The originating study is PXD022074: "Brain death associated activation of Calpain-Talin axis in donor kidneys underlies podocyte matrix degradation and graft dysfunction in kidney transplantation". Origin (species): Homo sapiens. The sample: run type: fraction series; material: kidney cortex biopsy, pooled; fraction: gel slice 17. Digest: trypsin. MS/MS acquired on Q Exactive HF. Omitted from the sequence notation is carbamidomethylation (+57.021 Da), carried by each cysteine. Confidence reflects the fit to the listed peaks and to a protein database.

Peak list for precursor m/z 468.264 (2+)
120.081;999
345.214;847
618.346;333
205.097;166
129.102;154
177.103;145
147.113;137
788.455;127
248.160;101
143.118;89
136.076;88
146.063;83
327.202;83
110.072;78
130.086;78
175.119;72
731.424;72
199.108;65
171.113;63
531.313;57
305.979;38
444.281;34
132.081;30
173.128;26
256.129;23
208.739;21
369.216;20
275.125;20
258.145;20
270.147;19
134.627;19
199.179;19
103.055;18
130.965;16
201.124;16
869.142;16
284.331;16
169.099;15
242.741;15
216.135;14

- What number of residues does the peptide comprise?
  9 residues long.

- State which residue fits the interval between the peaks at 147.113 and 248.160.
  The spacing comes out at 101.047. That corresponds to threonine (T), residue mass 101.048.

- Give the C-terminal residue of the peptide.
  K = lysine.

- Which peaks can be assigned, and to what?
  [(120.081, "immonium F"), (345.214, "y3"), (618.346, "y6"), (205.097, "b2"), (129.102, "y1-H2O"), (177.103, "a2"), (147.113, "y1"), (788.455, "y8"), (248.160, "y2"), (143.118, "internal-GI-CO"), (327.202, "y3-H2O"), (130.086, "y1-NH3"), (731.424, "y7"), (199.108, "internal-PT"), (171.113, "internal-GI"), (531.313, "y5"), (444.281, "y4"), (173.128, "internal-IS-CO"), (258.145, "internal-GIS"), (201.124, "internal-IS")]

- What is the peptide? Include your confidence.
  FGISSVPTK - 99%

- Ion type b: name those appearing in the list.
  b2.

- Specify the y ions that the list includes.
  y1, y2, y3, y4, y5, y6, y7 and y8.